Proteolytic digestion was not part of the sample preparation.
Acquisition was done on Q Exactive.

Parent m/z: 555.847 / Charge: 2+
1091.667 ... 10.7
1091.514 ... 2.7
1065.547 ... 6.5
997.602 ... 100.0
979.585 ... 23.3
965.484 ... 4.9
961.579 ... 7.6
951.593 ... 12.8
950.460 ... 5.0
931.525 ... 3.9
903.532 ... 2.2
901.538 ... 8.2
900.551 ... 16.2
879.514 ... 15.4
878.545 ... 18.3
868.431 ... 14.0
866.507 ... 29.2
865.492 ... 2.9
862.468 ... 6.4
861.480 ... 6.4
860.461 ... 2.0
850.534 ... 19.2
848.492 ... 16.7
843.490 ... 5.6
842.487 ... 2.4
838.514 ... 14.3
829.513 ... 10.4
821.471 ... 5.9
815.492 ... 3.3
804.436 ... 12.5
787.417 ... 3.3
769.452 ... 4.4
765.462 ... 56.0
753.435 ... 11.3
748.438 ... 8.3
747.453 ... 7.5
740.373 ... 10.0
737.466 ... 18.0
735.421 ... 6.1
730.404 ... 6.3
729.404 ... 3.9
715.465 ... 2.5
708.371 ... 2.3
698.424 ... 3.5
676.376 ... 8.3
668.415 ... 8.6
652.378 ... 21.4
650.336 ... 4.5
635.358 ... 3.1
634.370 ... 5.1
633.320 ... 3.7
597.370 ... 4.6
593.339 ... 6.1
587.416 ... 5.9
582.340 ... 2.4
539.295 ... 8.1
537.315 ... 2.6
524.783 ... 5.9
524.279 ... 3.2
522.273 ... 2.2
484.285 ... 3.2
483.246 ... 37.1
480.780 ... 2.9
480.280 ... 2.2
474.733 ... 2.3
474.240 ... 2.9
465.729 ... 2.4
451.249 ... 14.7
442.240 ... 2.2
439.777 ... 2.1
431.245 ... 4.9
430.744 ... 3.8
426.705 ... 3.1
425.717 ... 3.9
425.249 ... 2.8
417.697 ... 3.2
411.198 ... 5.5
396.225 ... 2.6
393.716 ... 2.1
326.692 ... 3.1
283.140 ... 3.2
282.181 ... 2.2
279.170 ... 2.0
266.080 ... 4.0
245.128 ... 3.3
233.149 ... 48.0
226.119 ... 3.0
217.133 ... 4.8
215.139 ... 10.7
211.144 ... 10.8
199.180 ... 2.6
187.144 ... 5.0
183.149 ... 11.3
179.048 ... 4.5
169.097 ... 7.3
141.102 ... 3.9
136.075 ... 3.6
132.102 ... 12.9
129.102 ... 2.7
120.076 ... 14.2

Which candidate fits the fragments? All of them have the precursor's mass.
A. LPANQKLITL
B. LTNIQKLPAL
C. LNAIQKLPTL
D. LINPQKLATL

Answer: A, LPANQKLITL. Ion types: b and y; matched: 17 for A, 5 for B, 7 for C and 6 for D.

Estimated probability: 0.99
Peak annotations: y9+ 997.602, b7+ 765.462, y2+ 233.149, b9+ 979.585, b6+ 652.378, b8+ 878.545, a7+ 737.466, y8+ 900.551, y1+ 132.102, a9+ 951.593, a2+ 183.149, b2+ 211.144, y2-H2O+ 215.139, y7+ 829.513, b7-NH3+ 748.438, internal PANQK 539.295, b9-H2O+ 961.579, b7-H2O+ 747.453, internal PA 169.097, y5+ 587.416, internal PANQ 411.198, b6-H2O+ 634.370, internal PA-CO 141.102, internal PAN 283.140, b5+ 524.279, internal NQKL 484.285, b6++ 326.692, b4+ 396.225, y6+ 715.465, b3+ 282.181, internal ANQK 442.240, b8++ 439.777